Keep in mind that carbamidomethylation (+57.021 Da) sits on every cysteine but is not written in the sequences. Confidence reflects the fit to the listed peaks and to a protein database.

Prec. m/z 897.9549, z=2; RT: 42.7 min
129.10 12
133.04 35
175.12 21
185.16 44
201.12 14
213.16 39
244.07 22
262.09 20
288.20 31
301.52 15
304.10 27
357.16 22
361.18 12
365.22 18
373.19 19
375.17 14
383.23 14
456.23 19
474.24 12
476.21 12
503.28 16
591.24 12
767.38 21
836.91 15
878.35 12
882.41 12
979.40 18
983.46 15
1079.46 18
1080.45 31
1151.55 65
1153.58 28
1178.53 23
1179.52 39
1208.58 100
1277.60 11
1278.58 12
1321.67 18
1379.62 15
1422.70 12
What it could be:
1) IVCTLGPATDTYDQIK (almost certain, 99%)
Chemical formula: C78H127N19O27S; Precursor mass error: +4.6 ppm; Share of listed intensity explained: 57%; Backbone bonds with an ion: 9 of 15; Source protein: Pyruvate kinase (pyk, A0ABY6I6S0); Species: Streptomyces peucetius; Stretches of unproven order: I1-V2, P7-A8, T11-Y12, D13-K16
Fragment assignments:
129.10 12 y1-H2O
133.04 35 Imm-C(cam)
175.12 21 ?
185.16 44 a2
201.12 14 ?
213.16 39 b2
244.07 22 int. CT-H2O
262.09 20 int. CT
288.20 31 ?
301.52 15 ?
304.10 27 ?
357.16 22 int. CTL-H2O
361.18 12 ?
365.22 18 ?
373.19 19 b3
375.17 14 int. CTL
383.23 14 ?
456.23 19 b4-H2O
474.24 12 b4
476.21 12 ?
503.28 16 y4
591.24 12 ?
767.38 21 y6
836.91 15 ?
878.35 12 ?
882.41 12 y7
979.40 18 ?
983.46 15 y8
1079.46 18 ?
1080.45 31 ?
1151.55 65 y10
1153.58 28 ?
1178.53 23 ?
1179.52 39 ?
1208.58 100 y11
1277.60 11 ?
1278.58 12 ?
1321.67 18 y12
1379.62 15 ?
1422.70 12 y13
Further peaks fit a co-eluting peptide: GMDITVVTTATNDDEGR/2 at m/z 897.91, with y1 175.12, b3 304.10, y3 361.18, y5 591.24, y10 1079.46, y11 1178.53

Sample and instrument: The sample is from Streptomyces peucetius subsp. caesius. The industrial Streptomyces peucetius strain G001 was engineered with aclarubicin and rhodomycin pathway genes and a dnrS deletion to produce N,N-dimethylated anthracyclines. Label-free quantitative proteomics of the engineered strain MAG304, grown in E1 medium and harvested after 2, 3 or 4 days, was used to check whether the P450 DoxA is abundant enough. The peptides come from proteins digested with trypsin. Measured on Q Exactive HF (HCD).